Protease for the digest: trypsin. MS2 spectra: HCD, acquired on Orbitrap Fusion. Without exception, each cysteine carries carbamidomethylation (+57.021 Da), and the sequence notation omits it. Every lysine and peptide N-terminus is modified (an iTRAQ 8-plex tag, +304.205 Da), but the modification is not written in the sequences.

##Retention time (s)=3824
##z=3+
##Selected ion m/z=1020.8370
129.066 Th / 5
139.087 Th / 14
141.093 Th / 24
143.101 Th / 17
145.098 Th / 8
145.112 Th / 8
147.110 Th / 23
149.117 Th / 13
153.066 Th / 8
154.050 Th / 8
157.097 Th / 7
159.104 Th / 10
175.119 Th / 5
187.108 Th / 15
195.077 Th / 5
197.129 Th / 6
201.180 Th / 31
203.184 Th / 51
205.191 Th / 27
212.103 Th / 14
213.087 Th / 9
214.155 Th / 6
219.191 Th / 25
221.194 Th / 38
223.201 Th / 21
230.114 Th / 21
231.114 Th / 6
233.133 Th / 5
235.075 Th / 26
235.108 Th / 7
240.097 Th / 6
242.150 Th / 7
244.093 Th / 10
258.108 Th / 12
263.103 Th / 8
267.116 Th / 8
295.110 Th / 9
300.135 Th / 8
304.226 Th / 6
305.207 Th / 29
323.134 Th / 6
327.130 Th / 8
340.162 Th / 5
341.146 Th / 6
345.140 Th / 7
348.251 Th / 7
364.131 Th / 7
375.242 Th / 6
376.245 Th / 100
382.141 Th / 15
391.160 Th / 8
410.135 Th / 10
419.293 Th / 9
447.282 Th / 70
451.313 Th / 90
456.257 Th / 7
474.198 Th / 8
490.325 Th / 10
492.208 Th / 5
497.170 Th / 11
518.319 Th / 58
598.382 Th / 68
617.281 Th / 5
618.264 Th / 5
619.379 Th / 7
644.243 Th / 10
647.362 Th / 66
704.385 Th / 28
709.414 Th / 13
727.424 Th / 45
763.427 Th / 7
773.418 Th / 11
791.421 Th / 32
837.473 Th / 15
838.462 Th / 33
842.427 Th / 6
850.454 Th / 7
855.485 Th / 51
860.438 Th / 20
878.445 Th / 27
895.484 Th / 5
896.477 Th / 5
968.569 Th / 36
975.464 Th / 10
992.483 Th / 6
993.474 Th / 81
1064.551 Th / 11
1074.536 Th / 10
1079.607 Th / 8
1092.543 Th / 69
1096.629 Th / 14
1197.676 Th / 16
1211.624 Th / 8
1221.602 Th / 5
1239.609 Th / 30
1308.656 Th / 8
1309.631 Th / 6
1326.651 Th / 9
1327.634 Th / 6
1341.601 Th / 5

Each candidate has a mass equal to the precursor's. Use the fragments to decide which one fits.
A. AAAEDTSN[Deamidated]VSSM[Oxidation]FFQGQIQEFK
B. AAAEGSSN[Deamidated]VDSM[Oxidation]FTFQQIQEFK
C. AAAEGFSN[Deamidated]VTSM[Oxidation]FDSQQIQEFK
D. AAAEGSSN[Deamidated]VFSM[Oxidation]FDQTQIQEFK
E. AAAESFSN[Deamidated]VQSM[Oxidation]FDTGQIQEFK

The answer is AAAEGSSN[Deamidated]VFSM[Oxidation]FDQTQIQEFK, option D. In terms of matched b and y ions, the counts are 10 for A, 15 for B, 11 for C, 18 for D and 10 for E.

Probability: 99%
Explained peaks:
- 376.25: b1+
- 451.31: y1+
- 993.47: b8+
- 447.28: b2+
- 1092.54: b9+
- 598.38: y2+
- 647.36: b4+
- 518.32: b3+
- 855.49: y4+
- 727.42: y3+
- 968.57: y5+
- 838.46: y4-NH3+
- 791.42: b6+
- 1239.61: b10+
- 704.39: b5+
- 878.45: b7+
- 235.08: int SM[Oxidation]
- 230.11: int QT
- 860.44: b7-H2O+
- 1197.68: y7+
- 382.14: int FSM[Oxidation]
- 837.47: y4-H2O+
- 1096.63: y6+
- 212.10: int QT-H2O
- 709.41: y3-H2O+
- 258.11: int QE
- 1064.55: a9+
- 497.17: int SM[Oxidation]FD
- 773.42: b6-H2O+
- 244.09: int DQ
- 1074.54: b9-H2O+
- 410.14: int M[Oxidation]FD
- 975.46: b8-H2O+
- 490.33: a3+
- 419.29: a2+
- 295.11: int M[Oxidation]F
- 1326.65: b11+
- 267.12: int M[Oxidation]F-CO
- 1079.61: y6-NH3+
- 391.16: int FDQ
- 327.13: int DQT-H2O
- 263.10: int FD
- 348.25: a1+
- 235.11: int FS
- 242.15: int QI
- 364.13: int FSM[Oxidation]-H2O
- 345.14: int DQT
- 850.45: a7+
- 1309.63: b11-NH3+
- 214.16: int QI-CO
- 240.10: int QE-H2O
- 1221.60: b10-H2O+
- 492.21: int FDQT